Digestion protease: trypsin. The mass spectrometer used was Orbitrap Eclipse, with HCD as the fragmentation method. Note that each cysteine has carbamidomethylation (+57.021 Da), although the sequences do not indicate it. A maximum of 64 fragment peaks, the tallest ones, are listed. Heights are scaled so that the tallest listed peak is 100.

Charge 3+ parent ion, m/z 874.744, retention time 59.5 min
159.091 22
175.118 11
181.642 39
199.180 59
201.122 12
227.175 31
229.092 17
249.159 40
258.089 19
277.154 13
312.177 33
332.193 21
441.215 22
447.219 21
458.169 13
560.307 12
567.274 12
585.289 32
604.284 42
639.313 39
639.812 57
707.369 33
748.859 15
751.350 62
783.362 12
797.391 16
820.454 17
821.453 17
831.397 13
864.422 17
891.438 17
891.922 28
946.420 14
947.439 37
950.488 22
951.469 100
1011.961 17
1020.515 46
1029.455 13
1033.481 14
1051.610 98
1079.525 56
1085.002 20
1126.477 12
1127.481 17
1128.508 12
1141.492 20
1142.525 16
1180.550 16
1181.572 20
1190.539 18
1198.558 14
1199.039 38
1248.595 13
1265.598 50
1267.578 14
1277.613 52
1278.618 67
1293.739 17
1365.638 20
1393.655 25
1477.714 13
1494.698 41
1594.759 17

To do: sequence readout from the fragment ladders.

Precursor: m/z 874.744; charge: 3+; neutral mass: 2621.210 Da.

With water plus a proton (19.018) as the starting point, the y ladder from the C-terminus reads:
y1 175.118: +156.100 = R
y2 312.177: +137.059 = H
y3 441.215: +129.038 = E
y4 604.284: +163.069 = Y
y5 751.350: +147.066 = F
y6 864.422: +113.072 = L/I
y7 951.469: +87.047 = S
y8 1079.525: +128.056 = Q
y9 1265.598: +186.073 = W
y10 1393.655: +128.057 = Q
y11 1494.698: +101.043 = T
From the last y ion up to MH+: 1127.52 = residues not identified by this step

b ions in order from the N-terminus, measured from a proton (1.007):
b2 227.175: +226.168 = a gap consistent with L/I + L/I
b ion 1029.455: +802.280 = residues not identified by this step

Between the cleavages of b 1029.455 and y 1494.698, by the precursor mass: 99.07 = V

Together the steps give [226.168][802.280]VTQWQSLFYEHR, with each open stretch written as its mass. L is written for L/I.

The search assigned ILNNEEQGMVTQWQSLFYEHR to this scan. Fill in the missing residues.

- IL: calculated 226.168, observed 226.168
- NNEEQGM: calculated 802.292, observed 802.280
Whole peptide: calculated 2621.233 Da, measured 2621.210.

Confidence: 90%
Fragment annotation: 159.091: imm. W, 175.118: y1, 199.180: a2, 227.175: b2, 312.177: y2, 441.215: y3, 567.274: b5-NH3, 604.284: y4, 751.350: y5, 797.391: y12^2, 864.422: y6, 891.438: y14^2, 951.469: y7, 1029.455: b9, 1079.525: y8, 1198.558: y19^2, 1248.595: y9-NH3, 1265.598: y9, 1393.655: y10, 1477.714: y11-NH3, 1494.698: y11